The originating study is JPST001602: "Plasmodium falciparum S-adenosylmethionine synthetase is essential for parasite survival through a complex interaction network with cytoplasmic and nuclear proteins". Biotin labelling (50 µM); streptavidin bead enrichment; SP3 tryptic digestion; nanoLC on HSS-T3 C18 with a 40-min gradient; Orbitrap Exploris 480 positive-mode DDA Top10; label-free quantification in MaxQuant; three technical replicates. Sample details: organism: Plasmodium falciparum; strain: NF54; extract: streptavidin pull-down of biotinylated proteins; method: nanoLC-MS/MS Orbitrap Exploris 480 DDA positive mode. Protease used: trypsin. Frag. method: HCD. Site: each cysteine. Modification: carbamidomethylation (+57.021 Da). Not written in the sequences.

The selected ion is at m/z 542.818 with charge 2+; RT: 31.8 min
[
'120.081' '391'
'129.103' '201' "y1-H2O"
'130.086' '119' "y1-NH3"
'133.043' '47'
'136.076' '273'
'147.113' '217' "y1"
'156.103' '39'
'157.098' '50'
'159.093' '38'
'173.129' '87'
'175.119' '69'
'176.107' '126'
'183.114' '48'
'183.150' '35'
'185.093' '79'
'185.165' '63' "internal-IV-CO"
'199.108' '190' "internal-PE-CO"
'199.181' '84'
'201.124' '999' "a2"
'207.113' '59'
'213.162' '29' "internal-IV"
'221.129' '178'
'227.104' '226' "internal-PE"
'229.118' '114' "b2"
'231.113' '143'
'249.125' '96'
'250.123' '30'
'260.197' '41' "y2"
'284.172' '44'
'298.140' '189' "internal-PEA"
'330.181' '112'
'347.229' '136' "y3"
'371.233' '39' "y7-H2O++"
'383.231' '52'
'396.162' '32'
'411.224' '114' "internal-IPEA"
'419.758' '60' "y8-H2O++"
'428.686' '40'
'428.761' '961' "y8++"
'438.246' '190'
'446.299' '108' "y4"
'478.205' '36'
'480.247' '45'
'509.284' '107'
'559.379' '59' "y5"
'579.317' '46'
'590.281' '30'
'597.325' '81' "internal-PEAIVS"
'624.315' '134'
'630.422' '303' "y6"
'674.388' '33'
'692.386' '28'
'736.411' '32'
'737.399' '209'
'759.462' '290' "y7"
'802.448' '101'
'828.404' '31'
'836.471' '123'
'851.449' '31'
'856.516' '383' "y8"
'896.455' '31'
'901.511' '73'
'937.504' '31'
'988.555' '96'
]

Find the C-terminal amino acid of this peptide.
Lysine, i.e. K.

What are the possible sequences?
DIPEAIVSIK
Estimated confidence: firm, 99%
Alternative assignments: none in contention

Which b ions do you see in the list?
b2.

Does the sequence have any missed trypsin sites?
None.